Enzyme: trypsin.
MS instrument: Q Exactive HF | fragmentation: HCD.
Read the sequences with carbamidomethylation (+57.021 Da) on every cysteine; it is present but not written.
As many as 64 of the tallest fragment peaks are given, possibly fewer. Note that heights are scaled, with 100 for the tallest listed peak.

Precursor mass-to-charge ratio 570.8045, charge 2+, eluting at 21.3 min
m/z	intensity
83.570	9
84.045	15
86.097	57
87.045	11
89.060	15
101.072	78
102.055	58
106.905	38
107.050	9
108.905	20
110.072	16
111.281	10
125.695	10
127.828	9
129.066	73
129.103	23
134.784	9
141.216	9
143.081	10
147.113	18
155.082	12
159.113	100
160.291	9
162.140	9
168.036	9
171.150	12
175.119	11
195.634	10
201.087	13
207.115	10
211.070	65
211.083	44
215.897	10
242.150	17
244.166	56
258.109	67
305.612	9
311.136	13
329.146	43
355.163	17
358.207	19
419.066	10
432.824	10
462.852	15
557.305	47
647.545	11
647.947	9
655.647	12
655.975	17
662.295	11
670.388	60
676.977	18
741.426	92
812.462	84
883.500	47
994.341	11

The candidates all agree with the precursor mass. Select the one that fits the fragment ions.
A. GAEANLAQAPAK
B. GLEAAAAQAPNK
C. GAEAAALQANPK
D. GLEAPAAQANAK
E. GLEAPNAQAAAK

C, i.e. GAEAAALQANPK. Matched ions (b and y): 6 for A, 3 for B, 11 for C, 1 for D and 1 for E.

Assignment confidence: firm, 99%
Marked peaks: {"y7": 741.426, "y8": 812.462, "a2": 101.072, "b2": 129.066, "b3": 258.109, "y6": 670.388, "imm(E)": 102.055, "imm(L/I)": 86.097, "y2": 244.166, "y5": 557.305, "y9": 883.500, "b4": 329.146, "y1-18": 129.103, "y3": 358.207, "y1": 147.113, "int(LQ)": 242.150, "imm(E-18)": 84.045, "int(AE)": 201.087, "b4-18": 311.136, "int(AA)": 143.081}